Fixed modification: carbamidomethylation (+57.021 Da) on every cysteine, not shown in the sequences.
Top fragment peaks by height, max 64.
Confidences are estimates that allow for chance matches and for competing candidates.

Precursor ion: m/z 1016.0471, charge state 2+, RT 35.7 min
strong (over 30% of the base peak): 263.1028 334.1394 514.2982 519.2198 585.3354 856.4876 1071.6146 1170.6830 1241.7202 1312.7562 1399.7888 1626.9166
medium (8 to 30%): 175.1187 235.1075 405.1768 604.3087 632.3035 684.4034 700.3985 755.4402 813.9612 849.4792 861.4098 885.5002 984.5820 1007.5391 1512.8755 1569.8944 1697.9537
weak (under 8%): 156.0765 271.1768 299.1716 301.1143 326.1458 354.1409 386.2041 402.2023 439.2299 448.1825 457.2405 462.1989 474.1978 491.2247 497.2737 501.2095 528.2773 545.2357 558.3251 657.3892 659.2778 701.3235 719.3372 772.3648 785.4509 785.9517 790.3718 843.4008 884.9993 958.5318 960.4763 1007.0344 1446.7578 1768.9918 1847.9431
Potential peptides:
1. DFAAGGISAAVSKTAVAPIER [near certain, 99%]
Theoretical neutral mass: 2030.0797 Da | Bonds covered: 18 of 20 | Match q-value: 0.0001 | Source protein: ADP,ATP carrier protein (sesB, Q26365) | Protein positions: 26-46 | Protein's organism: Drosophila melanogaster | Precursor neutral mass: 2030.080 Da | Order not fixed by the main ion series: P18-E20
Assigned peaks:
- 1399.7888: y14
- 1071.6146: y10
- 1241.7202: y12
- 1170.6830: y11
- 856.4876: y8
- 519.2198: b6
- 585.3354: y5
- 514.2982: y4
- 1312.7562: y13
- 263.1028: b2
- 334.1394: b3
- 1626.9166: y17
- 984.5820: y9
- 235.1075: a2
- 755.4402: y7
- 813.9612: y17++
- 632.3035: b7
- 849.4792: y18++
- 1569.8944: y16
- 700.3985: y14++
- 684.4034: y6
- 1512.8755: y15
- 175.1187: y1
- 1697.9537: y18
- 604.3087: a7
- 885.5002: y19++ isotope
- 861.4098: b10
- 1007.5391: precursor-NH3++
- 405.1768: b4
- 884.9993: y19++
- 785.9517: y16++ isotope
- 491.2247: a6
- 701.3235: b8-H2O
- 719.3372: b8
- 501.2095: b6-H2O
- 958.5318: y20++
- 497.2737: y4-NH3
- 790.3718: b9
- 960.4763: b11
- 785.4509: y16++
- 1007.0344: precursor-H2O++
- 772.3648: b9-H2O
- 1768.9918: y19
- 1446.7578: b16
- 299.1716: int AGGI
- 843.4008: b10-H2O
- 462.1989: b5

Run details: The analysed material came from Drosophila melanogaster. Recorded for this sample: material: ovary; genotype: transgenic Zucchini-TurboID; treatment: bait: Zucchini-TurboID; extract: streptavidin-enriched biotinylated peptides. The proteins had been digested by trypsin. These are HCD spectra acquired on Orbitrap Eclipse.